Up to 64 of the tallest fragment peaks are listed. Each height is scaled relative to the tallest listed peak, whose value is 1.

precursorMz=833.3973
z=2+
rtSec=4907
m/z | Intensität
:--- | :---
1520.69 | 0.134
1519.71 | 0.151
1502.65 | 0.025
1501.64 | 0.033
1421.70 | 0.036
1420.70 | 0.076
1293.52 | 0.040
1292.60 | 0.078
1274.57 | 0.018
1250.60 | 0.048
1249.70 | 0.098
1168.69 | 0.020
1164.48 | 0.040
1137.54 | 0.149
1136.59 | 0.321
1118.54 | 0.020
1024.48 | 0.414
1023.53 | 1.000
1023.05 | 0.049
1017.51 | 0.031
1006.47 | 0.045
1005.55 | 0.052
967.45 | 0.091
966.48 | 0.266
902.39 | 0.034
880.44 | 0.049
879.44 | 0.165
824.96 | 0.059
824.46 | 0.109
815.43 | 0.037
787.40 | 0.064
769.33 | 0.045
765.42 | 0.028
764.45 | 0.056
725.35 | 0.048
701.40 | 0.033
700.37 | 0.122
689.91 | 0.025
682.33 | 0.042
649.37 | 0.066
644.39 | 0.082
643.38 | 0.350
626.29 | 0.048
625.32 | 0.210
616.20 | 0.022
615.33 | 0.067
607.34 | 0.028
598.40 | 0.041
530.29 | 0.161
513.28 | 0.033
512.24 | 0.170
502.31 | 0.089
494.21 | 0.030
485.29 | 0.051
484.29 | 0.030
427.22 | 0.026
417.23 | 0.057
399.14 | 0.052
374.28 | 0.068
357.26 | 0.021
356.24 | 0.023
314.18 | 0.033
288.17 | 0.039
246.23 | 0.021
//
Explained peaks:
246.23 → y2
288.17 → b3
356.24 → y3-H2O
374.28 → y3
399.14 → b4-H2O
417.23 → b4
485.29 → y4-NH3
502.31 → y4
512.24 → b5-H2O
530.29 → b5
615.33 → a6
625.32 → b6-H2O
643.38 → b6
644.39 → b6 iso1
649.37 → y5
682.33 → b7-H2O
689.91 → y12²⁺
700.37 → b7
701.40 → b7 iso1
725.35 → y13²⁺
764.45 → y6
765.42 → y6 iso1
769.33 → b8-H2O
787.40 → b8
824.46 → precursor-H2O²⁺
879.44 → y7
880.44 → y7 iso1
902.39 → b9
966.48 → y8
967.45 → y8 iso1
1005.55 → y9-H2O
1017.51 → b10
1023.53 → y9
1024.48 → y9 iso1
1118.54 → y10-H2O
1136.59 → y10
1137.54 → y10 iso1
1164.48 → b11
1249.70 → y11
1250.60 → y11 iso1
1274.57 → b12-H2O
1292.60 → b12
1293.52 → b12 iso1
1420.70 → b13
1421.70 → b13 iso1
1501.64 → b14-H2O
1519.71 → b14
1520.69 → b14 iso1
Proposed peptide: SEAELLGSDDFQQVK (prob. 0.99)
Mods: none; Molecular formula: C71H112N18O28; Matched intensity: 91%; Backbone bonds with an ion: 13 of 14; Protein: Uncharacterized protein (AB1Y20_002822, A0AB34JBV4); Location: 139-153; Protein's organism: Prymnesium parvum; Measured neutral mass: 1664.780 Da; Order not fixed by the main ion series: S1-E2

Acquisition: Taxon: Prymnesium parvum. Sample details: strain: 12B1; material: lyophilized cell pellet; extract: tryptic peptides (urea/SDS lysate). Cleaved with trypsin. The peptide ions were fragmented by CID; the mass spectrometer was Orbitrap Fusion. MS2 resolution: low (0.5 m/z tolerance).